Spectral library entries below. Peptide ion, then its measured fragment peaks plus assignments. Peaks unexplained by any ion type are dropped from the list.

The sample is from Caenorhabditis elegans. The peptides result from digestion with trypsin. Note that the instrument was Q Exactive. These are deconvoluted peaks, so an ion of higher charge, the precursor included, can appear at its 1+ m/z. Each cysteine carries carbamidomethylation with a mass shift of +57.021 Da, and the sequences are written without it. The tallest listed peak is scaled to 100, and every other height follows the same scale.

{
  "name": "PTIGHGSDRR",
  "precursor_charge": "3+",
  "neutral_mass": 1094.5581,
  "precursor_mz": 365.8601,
  "mass_to_charge": [166.113, 171.113, 175.119, 195.088, 199.108, 313.210, 331.220, 364.185, 449.236, 490.750, 573.268, 784.378, 998.508],
  "i": [7, 21, 29, 21, 9, 6, 19, 3, 53, 7, 5, 45, 100],
  "ann": ["y2²⁺", "a2", "y1", "internal-GH", "b2", "y2-H2O", "y2", "y6²⁺", "y8²⁺", "y9-H2O²⁺", "y5-NH3", "y7", "y9"]
}
P(correct): 99%

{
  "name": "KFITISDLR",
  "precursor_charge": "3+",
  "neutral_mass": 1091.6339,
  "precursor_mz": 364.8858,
  "mass_to_charge": [158.093, 175.119, 276.172, 288.203, 389.252, 403.230, 472.291, 490.260],
  "i": [4, 17, 3, 100, 6, 8, 23, 27],
  "ann": ["y1-NH3", "y1", "b2", "y2", "b3", "y3", "b4-H2O", "y4"]
}
P(correct): 99%

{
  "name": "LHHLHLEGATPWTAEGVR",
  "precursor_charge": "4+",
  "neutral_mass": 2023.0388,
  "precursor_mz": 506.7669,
  "mass_to_charge": [145.097, 159.091, 173.092, 175.119, 251.150, 284.140, 331.208, 460.250, 531.286, 585.266, 632.335, 880.474, 937.501, 1008.536, 1091.571, 1109.582],
  "i": [10, 37, 12, 26, 43, 12, 53, 56, 100, 11, 90, 18, 26, 66, 78, 50],
  "ann": ["internal-AT-CO", "immonium W", "internal-AT", "y1", "b2", "internal-PW", "y3", "y4", "y5", "internal-PWTAE", "y6", "b7", "b8", "b9", "b10-H2O", "b10"]
}
P(correct): 99%

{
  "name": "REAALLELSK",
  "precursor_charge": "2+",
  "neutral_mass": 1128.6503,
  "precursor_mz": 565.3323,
  "mass_to_charge": [147.113, 234.145, 347.227, 541.310, 654.396, 783.436, 896.523, 983.544, 1129.660],
  "i": [26, 18, 6, 6, 4, 48, 6, 3, 100],
  "ann": ["y1", "y2", "y3", "b5", "b6", "b7", "b8", "b9", "p"]
}
P(correct): 99%

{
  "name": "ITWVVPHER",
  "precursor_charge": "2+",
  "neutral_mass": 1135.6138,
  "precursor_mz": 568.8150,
  "mass_to_charge": [159.091, 175.118, 187.144, 215.139, 286.153, 288.132, 383.206, 453.234, 538.273, 637.339, 736.409, 922.490, 1023.531],
  "i": [70, 14, 17, 7, 11, 9, 10, 6, 100, 45, 33, 34, 8],
  "ann": ["immonium W", "y1", "a2", "b2", "y2-H2O", "internal-TW", "b3-H2O", "y7-NH3²⁺", "y4", "y5", "y6", "y7", "y8"]
}
P(correct): 99%